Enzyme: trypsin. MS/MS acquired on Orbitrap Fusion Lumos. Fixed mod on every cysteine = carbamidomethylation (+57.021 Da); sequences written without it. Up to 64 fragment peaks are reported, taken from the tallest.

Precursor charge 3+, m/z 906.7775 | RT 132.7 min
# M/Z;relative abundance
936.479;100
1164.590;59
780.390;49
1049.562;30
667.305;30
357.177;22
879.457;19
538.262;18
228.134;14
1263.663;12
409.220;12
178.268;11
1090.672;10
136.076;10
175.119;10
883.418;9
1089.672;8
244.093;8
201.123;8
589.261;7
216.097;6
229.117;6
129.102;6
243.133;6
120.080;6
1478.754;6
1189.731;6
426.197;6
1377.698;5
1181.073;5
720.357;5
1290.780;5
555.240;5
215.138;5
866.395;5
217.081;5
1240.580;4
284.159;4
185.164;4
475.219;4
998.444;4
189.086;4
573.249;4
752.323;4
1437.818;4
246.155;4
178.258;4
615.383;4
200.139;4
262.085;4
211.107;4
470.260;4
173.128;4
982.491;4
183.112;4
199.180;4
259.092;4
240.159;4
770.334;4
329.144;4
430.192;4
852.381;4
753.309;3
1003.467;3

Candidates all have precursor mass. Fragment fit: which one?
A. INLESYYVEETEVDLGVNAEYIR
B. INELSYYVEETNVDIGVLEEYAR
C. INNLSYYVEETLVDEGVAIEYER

B, namely INELSYYVEETNVDIGVLEEYAR. Number of matched b and y ions: 9 for A, 20 for B and 5 for C.

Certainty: firm, 99%
Fragment matches: Imm-Y (136.076), internal-LS-28 (173.128), y1 (175.119), internal-LS-18 (183.112), a2 (200.139), internal-LS (201.123), b2-17 (211.107), internal-EL-28 (215.138), internal-TN (216.097), b2 (228.134), internal-VE (229.117), internal-EL (243.133), internal-NE (244.093), y2 (246.155), internal-EE (259.092), internal-NVD (329.144), b3 (357.177), y3 (409.220), internal-TNVD (430.192), b4 (470.260), y4 (538.262), y5 (667.305), b6 (720.357), y6 (780.390), b7-17 (866.395), y7 (879.457), b7 (883.418), y8 (936.479), b8 (982.491), y9 (1049.562), y10 (1164.590), b10 (1240.580), y11 (1263.663), y12 (1377.698), y13 (1478.754)